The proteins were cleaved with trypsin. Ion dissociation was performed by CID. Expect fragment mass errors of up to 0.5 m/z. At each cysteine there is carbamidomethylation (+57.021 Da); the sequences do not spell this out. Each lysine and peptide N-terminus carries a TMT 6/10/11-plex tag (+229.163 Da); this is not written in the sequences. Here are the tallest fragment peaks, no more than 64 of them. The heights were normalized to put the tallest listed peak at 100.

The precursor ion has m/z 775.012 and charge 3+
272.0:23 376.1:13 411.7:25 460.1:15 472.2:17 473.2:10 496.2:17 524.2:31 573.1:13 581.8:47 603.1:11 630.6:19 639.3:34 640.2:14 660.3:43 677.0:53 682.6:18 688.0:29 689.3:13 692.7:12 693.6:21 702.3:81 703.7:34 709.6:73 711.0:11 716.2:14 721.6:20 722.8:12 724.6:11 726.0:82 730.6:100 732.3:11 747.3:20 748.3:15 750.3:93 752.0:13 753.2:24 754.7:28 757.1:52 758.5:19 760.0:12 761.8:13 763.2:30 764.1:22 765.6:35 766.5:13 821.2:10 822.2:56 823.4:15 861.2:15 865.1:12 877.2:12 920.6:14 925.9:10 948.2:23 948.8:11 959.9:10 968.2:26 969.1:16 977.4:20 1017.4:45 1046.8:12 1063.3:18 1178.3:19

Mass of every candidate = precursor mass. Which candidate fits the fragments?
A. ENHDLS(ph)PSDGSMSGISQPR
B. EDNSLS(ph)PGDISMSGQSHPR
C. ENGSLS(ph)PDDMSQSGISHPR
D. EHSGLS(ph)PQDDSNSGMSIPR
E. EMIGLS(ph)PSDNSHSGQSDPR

Choose D, EHSGLS(ph)PQDDSNSGMSIPR. Compare the matched b and y ions: 4 for A, 3 for B, 7 for C, 20 for D and 7 for E.

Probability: 0.90
Other candidates: EHS(ph)GLSPQDDSNSGMSIPR (0.05)
Ions assigned (best match): 272.0: y2, 411.7: b6-H3PO4^2, 460.1: b7-H3PO4^2, 472.2: y4, 496.2: b2, 524.2: b8-H3PO4^2, 573.1: b8^2, 581.8: b9-H3PO4^2, 603.1: y5, 630.6: b9^2, 639.3: b10-H3PO4^2, 660.3: y6, 682.6: b11-H3PO4^2, 702.3: y13^2, 747.3: y7, 753.2: b5, 822.2: b6-H3PO4 or y16-H3PO4^2, 861.2: y8 or b14^2, 877.2: b15-H3PO4^2, 948.2: y9, 977.4: b17-H3PO4^2, 1017.4: b7, 1063.3: y10, 1178.3: y11